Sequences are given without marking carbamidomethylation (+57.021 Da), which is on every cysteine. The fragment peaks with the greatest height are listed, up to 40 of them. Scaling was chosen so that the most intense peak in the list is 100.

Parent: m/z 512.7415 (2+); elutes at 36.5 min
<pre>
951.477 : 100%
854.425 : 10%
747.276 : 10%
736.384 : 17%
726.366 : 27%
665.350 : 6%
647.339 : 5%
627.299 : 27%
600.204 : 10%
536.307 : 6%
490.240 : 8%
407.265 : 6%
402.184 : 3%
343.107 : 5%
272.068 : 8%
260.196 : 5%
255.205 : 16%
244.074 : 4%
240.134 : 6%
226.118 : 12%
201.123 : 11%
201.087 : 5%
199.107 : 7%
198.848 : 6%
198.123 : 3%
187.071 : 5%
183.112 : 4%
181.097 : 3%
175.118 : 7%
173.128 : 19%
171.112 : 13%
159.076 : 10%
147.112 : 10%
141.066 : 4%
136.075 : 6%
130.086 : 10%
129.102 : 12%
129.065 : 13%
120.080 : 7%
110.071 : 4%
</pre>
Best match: QCAEEFLK [very high]
Molecular formula: C44H69N11O15S; Calculated mass: 1023.4695 Da; Matched intensity: 26%; Bonds covered: 6 of 7; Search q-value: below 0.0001; Protein: Actin-related protein 2/3 complex subunit 4 (A0A5K4FDI4); Position in protein: 157-164; Taxon: Schistosoma mansoni; Residues whose order the peaks leave open: Q1-C2
Matched peaks:
  120.080 Imm-F
  129.102 y_1-H2O
  130.086 y_1-NH3
  147.112 y_1
  260.196 y_2
  272.068 b_2-NH3
  343.107 b_3-NH3
  407.265 y_3
  536.307 y_4
  600.204 b_5-H2O
  647.339 y_5-H2O
  665.350 y_5
  736.384 y_6
  747.276 b_6-H2O
Another precursor seems to contribute: VTGEPTPQVHWER (3+), giving y_1 175.118, b_2 201.123, y_3 490.240, y_4 627.299, y_5 726.366, y_6 854.425, y_7 951.477

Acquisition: Derived from Schistosoma mansoni. Dissected worm fragments were sonicated, denatured with RapiGest, reduced, alkylated and trypsin-digested; 700 ng of peptides per run were separated over a 90 min gradient on a Q Exactive HF in positive mode with Top16 DDA. Proteins were proteolysed with trypsin. The instrument was Q Exactive HF.